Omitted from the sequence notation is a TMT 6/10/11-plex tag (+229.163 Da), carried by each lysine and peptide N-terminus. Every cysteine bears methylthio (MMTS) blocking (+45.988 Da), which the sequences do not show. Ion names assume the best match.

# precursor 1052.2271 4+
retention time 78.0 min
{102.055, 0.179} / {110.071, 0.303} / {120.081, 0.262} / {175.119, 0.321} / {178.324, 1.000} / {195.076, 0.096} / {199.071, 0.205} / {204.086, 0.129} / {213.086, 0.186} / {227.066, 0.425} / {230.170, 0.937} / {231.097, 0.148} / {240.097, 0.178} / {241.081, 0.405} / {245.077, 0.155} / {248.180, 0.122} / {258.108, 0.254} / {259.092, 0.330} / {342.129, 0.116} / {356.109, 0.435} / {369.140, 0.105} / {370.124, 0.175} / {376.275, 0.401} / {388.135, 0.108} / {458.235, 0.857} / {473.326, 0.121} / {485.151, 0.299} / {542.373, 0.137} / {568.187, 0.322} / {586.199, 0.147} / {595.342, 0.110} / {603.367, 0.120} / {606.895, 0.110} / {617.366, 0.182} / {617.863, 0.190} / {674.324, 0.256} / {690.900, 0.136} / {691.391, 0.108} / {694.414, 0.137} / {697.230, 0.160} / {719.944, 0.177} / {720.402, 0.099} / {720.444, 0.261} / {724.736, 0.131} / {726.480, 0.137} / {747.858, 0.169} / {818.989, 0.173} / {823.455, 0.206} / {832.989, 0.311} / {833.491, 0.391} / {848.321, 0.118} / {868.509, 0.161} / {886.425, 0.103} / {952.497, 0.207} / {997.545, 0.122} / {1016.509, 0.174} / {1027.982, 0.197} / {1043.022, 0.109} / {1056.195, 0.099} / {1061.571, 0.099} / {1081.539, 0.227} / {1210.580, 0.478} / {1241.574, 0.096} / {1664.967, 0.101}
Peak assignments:
175.119  y1+
458.235  y4+
886.425  y8+
595.342  b3+
694.414  b4+
823.455  b5+
952.497  b6+
1081.539  b7+
1210.580  b8+
674.324  b9++
747.858  b10++
240.097  internal EGA-H2O
258.108  internal EGA
370.124  internal EEE-H2O
388.135  internal EEE
102.055  imm(E)
110.071  imm(H)
120.081  imm(F)
230.170  tag ion
Candidates:
1. AFFVEEEEHFLQEAEKDEGAS[Phospho]EDDELADPADR - high
Modifications: phosphorylation on S21; Elemental formula: C173[13C]8H268N41[15N]2O70P; Calculated mass: 4204.8680 Da; Matched intensity: 37%; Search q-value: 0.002; From protein: E3 ubiquitin-protein ligase RNF187 (Rnf187, Q8BFX1); Measured neutral mass: 4204.879 Da; Stretches of unproven order: A1-F3, L11-D24, E25-D28, P29-D31

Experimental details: The origin of the sample is Mus musculus. Conditions of this sample: strain: C57BL/6J; material: quadriceps muscle; extract: TiO2 phosphopeptide enrichment (acetyl-lysine flow-through); sex: female; mixed groups: young, aged, aged + Corylin, pooled reference. Digest: trypsin. Acquired on Orbitrap Fusion Lumos.